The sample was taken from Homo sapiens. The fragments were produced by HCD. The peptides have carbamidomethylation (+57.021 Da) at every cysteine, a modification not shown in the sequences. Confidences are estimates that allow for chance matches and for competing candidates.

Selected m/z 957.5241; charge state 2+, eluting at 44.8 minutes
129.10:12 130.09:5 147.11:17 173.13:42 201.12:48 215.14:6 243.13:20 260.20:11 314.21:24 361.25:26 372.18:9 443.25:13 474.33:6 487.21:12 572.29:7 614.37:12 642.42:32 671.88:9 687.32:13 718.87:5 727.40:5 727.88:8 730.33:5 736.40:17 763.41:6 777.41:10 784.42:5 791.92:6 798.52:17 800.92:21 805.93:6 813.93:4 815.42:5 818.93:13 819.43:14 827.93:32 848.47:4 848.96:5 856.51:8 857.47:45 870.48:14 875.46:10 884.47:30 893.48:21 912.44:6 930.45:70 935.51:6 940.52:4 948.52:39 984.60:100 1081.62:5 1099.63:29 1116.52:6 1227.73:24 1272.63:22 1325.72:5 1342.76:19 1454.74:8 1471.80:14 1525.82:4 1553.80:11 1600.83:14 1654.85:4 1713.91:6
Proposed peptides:
1) SILEEDKDWRPAITIK (prob. 99%)
Modifications: none
Intensity explained: 90%
Bonds covered: 13 of 15
Species: Homo sapiens
Neutral mass: 1913.034 Da
Peak labels:
984.60,y8+
930.45,b8+
201.12,b2+
857.47,y14++
173.13,a2+
948.52,precursor-H2O++
642.42,y6+
827.93,b14++
884.47,b15++
1099.63,y9+
361.25,y3+
1227.73,y10+
314.21,b3+
1272.63,b10+
800.92,y13++
243.13,internal LE
1342.76,y11+
147.11,y1+
798.52,y7+
736.40,y12++
819.43,b14-H2O++ isotope
1600.83,y13+
1471.80,y12+
443.25,b4+
687.32,b6+
818.93,b14-H2O++
487.21,internal LEED
614.37,y10++
129.10,y1-H2O+
260.20,y2+
1553.80,b13+
777.41,b13++
875.46,b15-H2O++
671.88,y11++
372.18,internal LEE
572.29,b5+
1713.91,y14+
215.14,internal IT
912.44,b8-H2O+
1116.52,b9+
474.33,y4+
791.92,y13-H2O++
848.96,y14-NH3++
130.09,y1-NH3+
1325.72,y11-NH3+
727.40,y12-H2O++
815.42,b7+
1081.62,y9-H2O+
1654.85,b14+
848.47,y14-H2O++
1525.82,a13+